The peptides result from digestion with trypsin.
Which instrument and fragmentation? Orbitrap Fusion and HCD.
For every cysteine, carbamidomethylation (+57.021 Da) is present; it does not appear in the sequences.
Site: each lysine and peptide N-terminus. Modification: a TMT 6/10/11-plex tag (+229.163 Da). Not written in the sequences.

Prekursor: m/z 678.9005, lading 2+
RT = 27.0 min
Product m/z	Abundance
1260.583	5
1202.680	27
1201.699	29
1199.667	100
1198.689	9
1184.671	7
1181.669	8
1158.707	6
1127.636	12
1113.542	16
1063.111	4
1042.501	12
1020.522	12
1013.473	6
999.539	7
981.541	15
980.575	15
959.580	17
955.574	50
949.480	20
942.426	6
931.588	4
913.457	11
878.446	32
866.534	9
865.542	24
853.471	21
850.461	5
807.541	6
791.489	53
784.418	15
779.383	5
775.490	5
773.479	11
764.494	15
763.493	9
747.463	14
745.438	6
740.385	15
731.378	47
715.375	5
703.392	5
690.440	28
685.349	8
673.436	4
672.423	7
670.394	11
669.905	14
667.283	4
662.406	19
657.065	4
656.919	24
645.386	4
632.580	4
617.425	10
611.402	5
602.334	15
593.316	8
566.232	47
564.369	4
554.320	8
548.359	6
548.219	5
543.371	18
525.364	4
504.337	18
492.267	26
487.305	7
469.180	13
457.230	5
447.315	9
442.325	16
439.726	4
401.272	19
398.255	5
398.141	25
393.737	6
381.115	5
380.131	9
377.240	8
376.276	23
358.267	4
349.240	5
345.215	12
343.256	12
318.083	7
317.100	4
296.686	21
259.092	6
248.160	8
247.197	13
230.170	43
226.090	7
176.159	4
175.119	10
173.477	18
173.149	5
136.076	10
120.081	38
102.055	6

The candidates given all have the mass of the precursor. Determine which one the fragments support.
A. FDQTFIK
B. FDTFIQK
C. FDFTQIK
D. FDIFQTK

B, i.e. FDTFIQK. Count of matched b and y ions: 6 for A, 12 for B, 8 for C and 6 for D.

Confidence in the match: 99%
Interpreted peaks: 120.081 imm(F), 230.170 tag ion, 349.240 a1, 358.267 y1-H2O, 376.276 y1, 377.240 b1, 487.305 y2-NH3, 492.267 b2, 504.337 y2, 593.316 b3, 617.425 y3, 669.905 precursor-H2O++, 670.394 precursor-NH3++, 740.385 b4, 747.463 y4-NH3, 764.494 y4, 853.471 b5, 865.542 y5, 980.575 y6, 981.541 b6